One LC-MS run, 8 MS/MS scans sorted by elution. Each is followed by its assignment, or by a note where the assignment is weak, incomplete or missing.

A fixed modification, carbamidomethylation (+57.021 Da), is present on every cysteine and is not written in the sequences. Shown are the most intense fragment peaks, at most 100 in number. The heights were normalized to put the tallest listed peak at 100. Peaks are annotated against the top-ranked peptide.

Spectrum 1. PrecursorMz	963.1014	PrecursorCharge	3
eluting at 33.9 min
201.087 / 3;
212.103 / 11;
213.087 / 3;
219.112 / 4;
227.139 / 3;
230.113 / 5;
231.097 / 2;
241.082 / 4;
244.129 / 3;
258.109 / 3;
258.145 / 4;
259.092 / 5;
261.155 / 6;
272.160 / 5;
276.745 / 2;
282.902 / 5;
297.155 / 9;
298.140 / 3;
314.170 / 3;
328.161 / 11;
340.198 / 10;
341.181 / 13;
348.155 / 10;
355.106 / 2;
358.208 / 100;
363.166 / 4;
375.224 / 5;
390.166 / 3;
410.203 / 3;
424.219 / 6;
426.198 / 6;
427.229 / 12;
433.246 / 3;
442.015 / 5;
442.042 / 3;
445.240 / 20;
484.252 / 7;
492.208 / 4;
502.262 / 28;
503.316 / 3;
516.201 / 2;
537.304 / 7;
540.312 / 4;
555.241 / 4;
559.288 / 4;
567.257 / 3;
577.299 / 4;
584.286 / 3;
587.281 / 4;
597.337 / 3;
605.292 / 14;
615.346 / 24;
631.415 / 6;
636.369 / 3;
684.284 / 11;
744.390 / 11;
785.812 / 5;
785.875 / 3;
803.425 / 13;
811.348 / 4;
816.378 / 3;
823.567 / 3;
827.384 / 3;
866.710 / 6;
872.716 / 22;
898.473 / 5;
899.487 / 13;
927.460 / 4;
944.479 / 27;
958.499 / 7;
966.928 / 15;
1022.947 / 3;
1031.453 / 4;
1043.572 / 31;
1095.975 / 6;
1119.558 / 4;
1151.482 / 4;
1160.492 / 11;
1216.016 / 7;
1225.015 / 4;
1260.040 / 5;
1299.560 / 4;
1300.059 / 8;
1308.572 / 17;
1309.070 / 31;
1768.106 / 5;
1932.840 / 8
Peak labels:
m/z 375.224: y3
m/z 503.316: y4
m/z 631.415: y5
m/z 1119.558: y9
m/z 1932.840: y16
m/z 966.928: y16^2+
m/z 1031.453: y17^2+
m/z 1095.975: y18^2+
m/z 1160.492: y19^2+
m/z 1260.040: y21^2+
m/z 1308.572: y22^2+
m/z 872.716: y22^3+
m/z 272.160: b3
m/z 258.145: y2-18
m/z 1022.947: y17-17^2+
m/z 1151.482: y19-18^2+
m/z 1216.016: y20-17^2+
m/z 1299.560: y22-18^2+
m/z 1300.059: y22-17^2+
m/z 1309.070: y22^2+ isotope
Match: TAVPAQEEEPAEEEEEEDEDKKVEK
Confidence in the match: 90%
Calculated monoisotopic mass: 2886.2778 Da
Precursor mass error: +1.6 ppm
Cleavages seen: 10 of 24
Order not fixed by the main ion series: T1-V3, A5-Q6, P10-E16, E17-D20, V23-K25

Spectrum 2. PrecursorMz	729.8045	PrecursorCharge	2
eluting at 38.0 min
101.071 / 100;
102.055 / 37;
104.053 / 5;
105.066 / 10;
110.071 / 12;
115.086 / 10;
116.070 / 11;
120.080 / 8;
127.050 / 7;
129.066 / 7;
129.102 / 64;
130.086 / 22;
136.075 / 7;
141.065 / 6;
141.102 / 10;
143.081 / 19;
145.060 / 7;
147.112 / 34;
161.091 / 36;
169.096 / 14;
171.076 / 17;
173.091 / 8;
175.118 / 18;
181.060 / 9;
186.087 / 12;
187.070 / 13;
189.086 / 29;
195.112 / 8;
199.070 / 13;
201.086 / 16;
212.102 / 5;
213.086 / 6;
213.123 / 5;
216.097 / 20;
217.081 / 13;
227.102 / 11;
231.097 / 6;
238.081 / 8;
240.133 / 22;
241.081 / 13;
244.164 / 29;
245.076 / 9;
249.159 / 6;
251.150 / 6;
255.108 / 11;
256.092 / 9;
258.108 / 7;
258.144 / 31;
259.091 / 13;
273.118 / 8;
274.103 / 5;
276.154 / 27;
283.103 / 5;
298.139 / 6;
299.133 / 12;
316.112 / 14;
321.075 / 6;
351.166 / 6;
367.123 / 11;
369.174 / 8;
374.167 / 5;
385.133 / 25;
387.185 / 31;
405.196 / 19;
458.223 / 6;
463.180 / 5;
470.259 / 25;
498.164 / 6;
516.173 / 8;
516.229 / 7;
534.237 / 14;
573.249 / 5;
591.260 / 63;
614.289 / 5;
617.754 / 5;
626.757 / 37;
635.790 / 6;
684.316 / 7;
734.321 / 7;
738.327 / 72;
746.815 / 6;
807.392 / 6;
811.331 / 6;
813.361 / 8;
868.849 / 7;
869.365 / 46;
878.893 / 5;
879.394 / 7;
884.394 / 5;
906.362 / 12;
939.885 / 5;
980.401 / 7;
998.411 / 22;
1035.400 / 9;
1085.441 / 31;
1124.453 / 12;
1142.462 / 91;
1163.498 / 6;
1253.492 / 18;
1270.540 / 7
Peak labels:
m/z 147.112: y1
m/z 276.154: y2
m/z 405.196: y3
m/z 534.237: y4
m/z 591.260: y5
m/z 738.327: y6
m/z 869.365: y7
m/z 998.411: y8
m/z 1085.441: y9
m/z 1142.462: y10
m/z 189.086: b2
m/z 374.167: b4
m/z 129.102: y1-18
m/z 130.086: y1-17
m/z 258.144: y2-18
m/z 387.185: y3-18
m/z 516.229: y4-18
m/z 573.249: y5-18
m/z 980.401: y8-18
m/z 1124.453: y10-18
m/z 1253.492: y11-17
m/z 626.757: y11-18^2+
m/z 171.076: b2-18
m/z 299.133: b3-18
m/z 161.091: a2
m/z 127.050: int(GS-18)
m/z 145.060: int(GS)
m/z 186.087: int(QG)
m/z 187.070: int(GE)
m/z 199.070: int(SE-18)
m/z 216.097: int(SQ)
m/z 217.081: int(SE)
m/z 231.097: int(EE-28)
m/z 241.081: int(EE-18)
m/z 255.108: int(SQG-18)
m/z 256.092: int(GSE-18)
m/z 259.091: int(EE)
m/z 273.118: int(SQG)
m/z 274.103: int(GSE)
m/z 316.112: int(GEE)
m/z 463.180: int(FGEE)
m/z 101.071: Q immonium
m/z 102.055: E immonium
m/z 104.053: M immonium
m/z 120.080: F immonium
Match: TSQGSEMFGEEEK
Confidence in the match: 99%
Calculated monoisotopic mass: 1457.5980 Da
Precursor mass error: -2.5 ppm
Cleavages seen: 11 of 12
Order not fixed by the main ion series: T1-S2

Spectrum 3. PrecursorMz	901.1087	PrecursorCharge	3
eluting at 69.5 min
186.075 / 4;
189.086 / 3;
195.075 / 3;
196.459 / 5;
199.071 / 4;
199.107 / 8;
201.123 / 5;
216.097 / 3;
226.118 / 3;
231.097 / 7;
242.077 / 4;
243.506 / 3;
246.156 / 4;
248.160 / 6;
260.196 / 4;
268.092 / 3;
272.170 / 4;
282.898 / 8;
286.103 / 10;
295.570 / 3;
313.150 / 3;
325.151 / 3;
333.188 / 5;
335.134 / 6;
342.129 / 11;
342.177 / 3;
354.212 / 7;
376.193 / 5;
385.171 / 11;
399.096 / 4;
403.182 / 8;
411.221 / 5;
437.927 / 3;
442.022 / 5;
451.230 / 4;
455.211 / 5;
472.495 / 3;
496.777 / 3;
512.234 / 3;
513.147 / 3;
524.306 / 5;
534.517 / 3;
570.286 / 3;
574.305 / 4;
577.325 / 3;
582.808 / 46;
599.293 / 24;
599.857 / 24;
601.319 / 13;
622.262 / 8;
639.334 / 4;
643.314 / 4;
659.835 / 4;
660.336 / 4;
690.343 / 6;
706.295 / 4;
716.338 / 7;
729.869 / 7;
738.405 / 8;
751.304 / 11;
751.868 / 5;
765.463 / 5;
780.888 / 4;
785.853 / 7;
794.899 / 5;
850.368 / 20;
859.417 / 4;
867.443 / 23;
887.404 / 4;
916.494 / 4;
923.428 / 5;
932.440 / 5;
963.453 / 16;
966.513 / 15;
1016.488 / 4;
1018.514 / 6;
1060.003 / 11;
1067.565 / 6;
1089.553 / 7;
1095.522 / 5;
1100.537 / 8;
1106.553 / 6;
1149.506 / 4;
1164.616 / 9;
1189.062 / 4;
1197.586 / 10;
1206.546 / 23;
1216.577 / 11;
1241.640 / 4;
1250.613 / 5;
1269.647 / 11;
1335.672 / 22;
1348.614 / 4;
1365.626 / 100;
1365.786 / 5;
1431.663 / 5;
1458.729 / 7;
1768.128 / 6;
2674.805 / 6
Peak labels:
m/z 923.428: y17^2+
m/z 1016.488: y19^2+
m/z 1060.003: y20^2+
m/z 1095.522: y21^2+
m/z 1216.577: y25^2+
m/z 1269.647: b15
m/z 963.453: b21-18^2+
m/z 1241.640: a15
Match: IGVGGGAASSVEVQGDNSSDRDLGAVQR
Confidence in the match: 60%
Other contenders: none of these (40%)

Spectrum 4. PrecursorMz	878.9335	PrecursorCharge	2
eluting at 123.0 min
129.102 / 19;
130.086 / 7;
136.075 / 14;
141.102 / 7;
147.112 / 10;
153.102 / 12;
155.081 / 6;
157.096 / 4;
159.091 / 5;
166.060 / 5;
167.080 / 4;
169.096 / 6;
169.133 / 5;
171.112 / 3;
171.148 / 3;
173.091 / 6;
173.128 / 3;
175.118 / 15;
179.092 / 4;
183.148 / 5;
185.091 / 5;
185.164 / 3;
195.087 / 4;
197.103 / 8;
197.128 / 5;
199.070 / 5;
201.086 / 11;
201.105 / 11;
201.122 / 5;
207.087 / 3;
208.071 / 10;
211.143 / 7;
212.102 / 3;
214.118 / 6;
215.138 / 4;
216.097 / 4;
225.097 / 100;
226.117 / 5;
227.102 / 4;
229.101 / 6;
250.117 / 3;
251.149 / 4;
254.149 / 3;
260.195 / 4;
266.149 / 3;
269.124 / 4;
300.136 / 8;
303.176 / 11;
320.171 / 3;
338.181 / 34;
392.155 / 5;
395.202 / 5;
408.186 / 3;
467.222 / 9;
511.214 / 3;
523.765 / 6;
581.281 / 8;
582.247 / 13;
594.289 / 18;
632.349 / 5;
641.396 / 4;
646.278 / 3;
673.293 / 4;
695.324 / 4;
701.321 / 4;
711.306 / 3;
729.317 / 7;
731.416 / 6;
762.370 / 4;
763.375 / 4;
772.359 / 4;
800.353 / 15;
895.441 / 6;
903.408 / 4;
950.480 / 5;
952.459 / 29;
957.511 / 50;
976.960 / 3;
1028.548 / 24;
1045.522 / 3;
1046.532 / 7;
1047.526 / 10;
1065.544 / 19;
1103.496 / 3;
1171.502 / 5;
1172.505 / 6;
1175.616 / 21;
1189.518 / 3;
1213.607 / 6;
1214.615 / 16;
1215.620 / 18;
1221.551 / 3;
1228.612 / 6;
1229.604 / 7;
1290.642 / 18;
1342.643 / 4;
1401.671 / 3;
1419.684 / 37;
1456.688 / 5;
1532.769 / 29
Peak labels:
m/z 175.118: y1
m/z 632.349: y5
m/z 731.416: y6
m/z 957.511: y8
m/z 1028.548: y9
m/z 1175.616: y10
m/z 1290.642: y11
m/z 1419.684: y12
m/z 1532.769: y13
m/z 225.097: b2
m/z 338.181: b3
m/z 467.222: b4
m/z 582.247: b5
m/z 729.317: b6
m/z 800.353: b7
m/z 1401.671: y12-18
m/z 207.087: b2-18
m/z 320.171: b3-18
m/z 711.306: b6-18
m/z 197.103: a2
m/z 701.321: a6
m/z 772.359: a7
m/z 141.102: int(AP-28)
m/z 169.096: int(AP)
m/z 171.112: int(VA)
m/z 173.128: int(VT-28)
m/z 201.122: int(VT)
m/z 227.102: int(PE)
m/z 251.149: int(HI)
m/z 159.091: W immonium
Match: SHIEDFAPEVAWVTR
Confidence in the match: 99%
Calculated monoisotopic mass: 1755.8580 Da
Precursor mass error: -3.2 ppm
Cleavages seen: 9 of 14
Order not fixed by the main ion series: S1-H2, P8-E9, A11-T14

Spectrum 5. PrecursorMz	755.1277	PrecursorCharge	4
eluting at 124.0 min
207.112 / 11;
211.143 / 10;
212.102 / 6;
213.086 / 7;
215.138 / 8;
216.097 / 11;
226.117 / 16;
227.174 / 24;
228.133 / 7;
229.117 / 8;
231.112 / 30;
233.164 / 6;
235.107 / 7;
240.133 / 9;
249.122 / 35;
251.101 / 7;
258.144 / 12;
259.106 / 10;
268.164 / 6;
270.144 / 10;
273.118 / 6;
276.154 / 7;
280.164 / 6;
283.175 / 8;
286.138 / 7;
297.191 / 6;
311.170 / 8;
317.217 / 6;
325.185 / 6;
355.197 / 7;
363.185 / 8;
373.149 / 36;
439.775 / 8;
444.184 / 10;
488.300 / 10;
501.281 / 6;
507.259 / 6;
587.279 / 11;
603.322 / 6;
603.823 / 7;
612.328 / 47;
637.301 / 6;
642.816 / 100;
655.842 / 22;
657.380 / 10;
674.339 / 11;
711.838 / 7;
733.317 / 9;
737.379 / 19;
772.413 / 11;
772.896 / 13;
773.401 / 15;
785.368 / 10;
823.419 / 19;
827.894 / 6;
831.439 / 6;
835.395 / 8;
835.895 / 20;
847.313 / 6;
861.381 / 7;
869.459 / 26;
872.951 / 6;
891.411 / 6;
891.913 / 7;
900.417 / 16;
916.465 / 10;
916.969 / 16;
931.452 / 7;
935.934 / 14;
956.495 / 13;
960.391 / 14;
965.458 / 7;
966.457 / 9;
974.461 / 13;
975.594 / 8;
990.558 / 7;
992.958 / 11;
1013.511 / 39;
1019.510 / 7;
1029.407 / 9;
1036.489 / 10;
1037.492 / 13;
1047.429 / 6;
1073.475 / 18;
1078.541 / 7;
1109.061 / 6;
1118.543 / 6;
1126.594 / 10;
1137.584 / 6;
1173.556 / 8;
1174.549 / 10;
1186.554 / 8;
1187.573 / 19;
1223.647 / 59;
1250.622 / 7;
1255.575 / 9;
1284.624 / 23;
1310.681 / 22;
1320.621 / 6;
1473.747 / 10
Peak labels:
m/z 501.281: y4
m/z 657.380: y5
m/z 772.413: y6
m/z 258.144: y6^3+
m/z 869.459: y7
m/z 956.495: y8
m/z 1013.511: y9
m/z 507.259: y9^2+
m/z 1126.594: y10
m/z 1223.647: y11
m/z 612.328: y11^2+
m/z 1310.681: y12
m/z 655.842: y12^2+
m/z 1473.747: y13
m/z 737.379: y13^2+
m/z 772.896: y14^2+
m/z 823.419: y15^2+
m/z 872.951: y16^2+
m/z 916.465: y17^2+
m/z 1109.061: y21^2+
m/z 227.174: b2
m/z 1073.475: b9
m/z 1186.554: b10
m/z 637.301: b11^2+
m/z 603.322: y11-18^2+
m/z 1255.575: b11-18
m/z 268.164: int(PLG)
m/z 273.118: int(SQG)
m/z 355.197: int(SPLG)
m/z 603.823: y11-18^2+ isotope
m/z 773.401: y14^2+ isotope
m/z 916.969: y17^2+ isotope
Match: LINYCHSQGISVTAYSPLGSPDRPWAK
Confidence in the match: 99%
Calculated monoisotopic mass: 3016.4865 Da
Precursor mass error: -1.6 ppm
Cleavages seen: 17 of 26
Order not fixed by the main ion series: N3-H6, S7-G9, P24-K27

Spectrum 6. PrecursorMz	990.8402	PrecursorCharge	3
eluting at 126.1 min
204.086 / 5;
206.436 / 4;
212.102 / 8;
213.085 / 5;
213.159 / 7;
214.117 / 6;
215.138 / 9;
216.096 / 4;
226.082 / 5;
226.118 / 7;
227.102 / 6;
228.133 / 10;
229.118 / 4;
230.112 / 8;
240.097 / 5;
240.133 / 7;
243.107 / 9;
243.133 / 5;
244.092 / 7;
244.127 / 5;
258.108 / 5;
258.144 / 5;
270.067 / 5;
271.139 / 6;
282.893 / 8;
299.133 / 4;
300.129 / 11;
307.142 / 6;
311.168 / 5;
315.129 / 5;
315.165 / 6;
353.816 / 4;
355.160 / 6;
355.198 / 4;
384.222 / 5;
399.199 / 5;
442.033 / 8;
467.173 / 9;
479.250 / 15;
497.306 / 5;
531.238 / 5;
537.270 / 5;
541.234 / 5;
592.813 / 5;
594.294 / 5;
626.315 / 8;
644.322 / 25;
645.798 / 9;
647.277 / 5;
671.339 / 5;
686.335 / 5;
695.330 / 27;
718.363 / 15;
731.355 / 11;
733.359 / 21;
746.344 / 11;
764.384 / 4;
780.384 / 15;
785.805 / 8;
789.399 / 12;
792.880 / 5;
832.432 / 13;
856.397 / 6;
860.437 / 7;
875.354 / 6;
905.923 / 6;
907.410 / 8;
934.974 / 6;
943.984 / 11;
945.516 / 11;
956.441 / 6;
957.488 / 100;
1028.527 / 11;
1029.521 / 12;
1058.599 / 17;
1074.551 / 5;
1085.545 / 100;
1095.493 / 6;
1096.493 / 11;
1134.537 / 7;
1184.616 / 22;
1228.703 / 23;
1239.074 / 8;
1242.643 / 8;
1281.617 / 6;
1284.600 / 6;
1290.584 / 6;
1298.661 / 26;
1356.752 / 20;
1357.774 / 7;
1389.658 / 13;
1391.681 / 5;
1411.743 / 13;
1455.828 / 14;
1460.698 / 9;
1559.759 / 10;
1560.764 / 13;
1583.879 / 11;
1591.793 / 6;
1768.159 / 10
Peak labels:
m/z 718.363: y7
m/z 789.399: y8
m/z 860.437: y9
m/z 957.488: y10
m/z 479.250: y10^2+
m/z 1028.527: y11
m/z 1085.545: y12
m/z 1184.616: y13
m/z 592.813: y13^2+
m/z 1298.661: y14
m/z 1411.743: y15
m/z 315.165: b3
m/z 531.238: b5
m/z 644.322: b6
m/z 1290.584: b12
m/z 645.798: b12^2+
m/z 1389.658: b13
m/z 695.330: b13^2+
m/z 1460.698: b14
m/z 1559.759: b15
m/z 780.384: b15^2+
m/z 626.315: b6-18
m/z 686.335: b13-18^2+
m/z 934.974: b18-17^2+
m/z 212.102: int(PN)
m/z 213.159: int(VL)
m/z 214.117: int(NV)
m/z 215.138: int(EL-28)
m/z 226.118: int(GAP)
m/z 228.133: int(LN)
m/z 240.133: int(APA)
m/z 243.133: int(EL)
m/z 271.139: int(NVG)
m/z 299.133: int(PNS)
m/z 311.168: int(APAA)
m/z 384.222: int(NVAV)
m/z 647.277: int(PNSSFN)
m/z 1560.764: b15 isotope
Match: KADSELPNSSFNVAVLNVGAPAAGMNAAVR
Confidence in the match: 98%
Calculated monoisotopic mass: 2969.5029 Da
Precursor mass error: -1.4 ppm
Cleavages seen: 15 of 29
Order not fixed by the main ion series: K1-D3, S4-E5, P7-N12, G24-R30

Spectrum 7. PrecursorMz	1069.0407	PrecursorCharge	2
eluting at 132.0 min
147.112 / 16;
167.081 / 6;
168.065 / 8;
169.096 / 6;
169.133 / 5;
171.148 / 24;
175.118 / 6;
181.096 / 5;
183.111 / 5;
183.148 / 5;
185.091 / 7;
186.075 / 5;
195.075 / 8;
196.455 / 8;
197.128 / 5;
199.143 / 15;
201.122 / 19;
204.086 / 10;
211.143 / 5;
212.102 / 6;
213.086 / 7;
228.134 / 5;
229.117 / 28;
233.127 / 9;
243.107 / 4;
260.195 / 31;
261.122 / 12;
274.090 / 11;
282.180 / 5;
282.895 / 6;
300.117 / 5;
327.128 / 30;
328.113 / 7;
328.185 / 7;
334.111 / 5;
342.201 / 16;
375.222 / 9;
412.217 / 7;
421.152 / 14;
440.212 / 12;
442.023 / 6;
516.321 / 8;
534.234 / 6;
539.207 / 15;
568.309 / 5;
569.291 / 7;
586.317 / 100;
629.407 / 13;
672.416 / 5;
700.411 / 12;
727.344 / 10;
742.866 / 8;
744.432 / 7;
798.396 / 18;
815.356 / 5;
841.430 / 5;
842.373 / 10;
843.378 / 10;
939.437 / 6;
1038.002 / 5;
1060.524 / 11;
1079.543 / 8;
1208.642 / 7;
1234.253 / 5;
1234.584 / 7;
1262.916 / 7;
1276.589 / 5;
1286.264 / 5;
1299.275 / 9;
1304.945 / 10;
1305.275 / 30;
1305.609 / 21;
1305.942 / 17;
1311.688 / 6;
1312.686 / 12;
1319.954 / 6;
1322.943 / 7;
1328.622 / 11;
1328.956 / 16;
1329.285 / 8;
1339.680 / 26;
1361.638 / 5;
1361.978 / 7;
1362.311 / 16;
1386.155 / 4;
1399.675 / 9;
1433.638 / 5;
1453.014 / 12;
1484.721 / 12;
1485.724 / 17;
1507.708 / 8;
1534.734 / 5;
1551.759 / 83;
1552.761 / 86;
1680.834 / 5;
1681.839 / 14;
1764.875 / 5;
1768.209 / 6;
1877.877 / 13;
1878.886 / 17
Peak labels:
m/z 147.112: y1
m/z 260.195: y2
m/z 375.222: y3
m/z 586.317: y5
m/z 798.396: y7
m/z 261.122: b2
m/z 700.411: b6
m/z 1208.642: b10
m/z 1339.680: b11
m/z 1551.759: b13
m/z 1877.877: b16
m/z 939.437: b16^2+
m/z 568.309: y5-18
m/z 569.291: y5-17
m/z 1534.734: b13-17
m/z 233.127: a2
m/z 672.416: a6
m/z 1311.688: a11
m/z 1060.524: p-17^2+
m/z 282.180: int(PLA)
m/z 327.128: int(DPN)
m/z 440.212: int(PNDL)
m/z 539.207: int(PDPND)
m/z 1552.761: b13 isotope
m/z 1878.886: b16 isotope
Match: YPLAVRPFYTMPDPNDLK
Confidence in the match: 90%
Calculated monoisotopic mass: 2136.0714 Da
Precursor mass error: -2.1 ppm
Cleavages seen: 8 of 17
Order not fixed by the main ion series: Y1-P2, L3-R6, P7-T10, P12-D13, P14-N15

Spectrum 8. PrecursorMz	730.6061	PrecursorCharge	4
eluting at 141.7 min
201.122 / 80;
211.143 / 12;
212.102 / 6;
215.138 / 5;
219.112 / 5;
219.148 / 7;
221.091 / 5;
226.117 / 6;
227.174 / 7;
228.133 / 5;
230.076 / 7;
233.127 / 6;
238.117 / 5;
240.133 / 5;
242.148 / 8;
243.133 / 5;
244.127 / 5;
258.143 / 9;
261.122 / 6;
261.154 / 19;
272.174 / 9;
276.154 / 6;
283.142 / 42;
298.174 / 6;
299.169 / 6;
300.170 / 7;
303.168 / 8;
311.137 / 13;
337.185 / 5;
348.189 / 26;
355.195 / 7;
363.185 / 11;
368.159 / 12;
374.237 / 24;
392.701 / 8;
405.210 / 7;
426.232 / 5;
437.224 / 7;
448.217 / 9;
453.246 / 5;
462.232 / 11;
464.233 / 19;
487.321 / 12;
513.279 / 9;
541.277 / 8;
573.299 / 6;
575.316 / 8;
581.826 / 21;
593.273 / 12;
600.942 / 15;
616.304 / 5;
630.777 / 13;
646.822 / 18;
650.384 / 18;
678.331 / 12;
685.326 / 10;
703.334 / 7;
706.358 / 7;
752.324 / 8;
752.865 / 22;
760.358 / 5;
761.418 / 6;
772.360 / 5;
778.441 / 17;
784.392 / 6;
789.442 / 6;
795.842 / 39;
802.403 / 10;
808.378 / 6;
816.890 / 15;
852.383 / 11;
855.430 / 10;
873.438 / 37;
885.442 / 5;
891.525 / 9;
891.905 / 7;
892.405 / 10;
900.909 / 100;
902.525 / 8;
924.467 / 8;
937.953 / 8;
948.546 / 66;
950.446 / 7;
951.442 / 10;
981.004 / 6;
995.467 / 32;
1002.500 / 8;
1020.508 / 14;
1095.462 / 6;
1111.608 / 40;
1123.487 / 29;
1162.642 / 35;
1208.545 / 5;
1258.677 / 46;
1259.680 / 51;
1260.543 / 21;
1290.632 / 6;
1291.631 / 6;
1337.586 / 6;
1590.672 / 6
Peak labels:
m/z 276.154: y2
m/z 363.185: y3
m/z 464.233: y4
m/z 593.273: y5
m/z 706.358: y6
m/z 951.442: y8
m/z 1123.487: y10
m/z 1260.543: y11
m/z 630.777: y11^2+
m/z 752.324: y13^2+
m/z 1590.672: y14
m/z 795.842: y14^2+
m/z 852.383: y15^2+
m/z 900.909: y16^2+
m/z 600.942: y16^3+
m/z 950.446: y17^2+
m/z 448.217: b4
m/z 616.304: b6
m/z 703.334: b7
m/z 802.403: b8
m/z 873.438: b9
m/z 1020.508: b10
m/z 258.143: y2-18
m/z 891.905: y16-18^2+
m/z 685.326: b7-18
m/z 784.392: b8-18
m/z 855.430: b9-18
m/z 1002.500: b10-18
m/z 298.174: int(PIS)
m/z 355.195: int(PASV)
m/z 405.210: int(SVAF)
m/z 426.232: int(PASVA)
m/z 541.277: int(PISGW)
m/z 573.299: int(PASVAF)
m/z 678.331: int(PISGWH)
m/z 892.405: y16-18^2+ isotope
Match: IGYNPASVAFVPISGWHGDNMLETSEK
Confidence in the match: 99%
Calculated monoisotopic mass: 2918.3909 Da
Precursor mass error: +1.5 ppm
Cleavages seen: 18 of 26
Order not fixed by the main ion series: I1-N4, P5-A6, G15-W16, G18-D19, N20-M21, E26-K27

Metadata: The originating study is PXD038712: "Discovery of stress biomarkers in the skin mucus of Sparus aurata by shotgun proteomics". The biological material was derived from Sparus aurata. Experimental condition: material: skin mucus; treatment: hypoxia. Cleavage enzyme: trypsin. Instrument of acquisition: Q Exactive.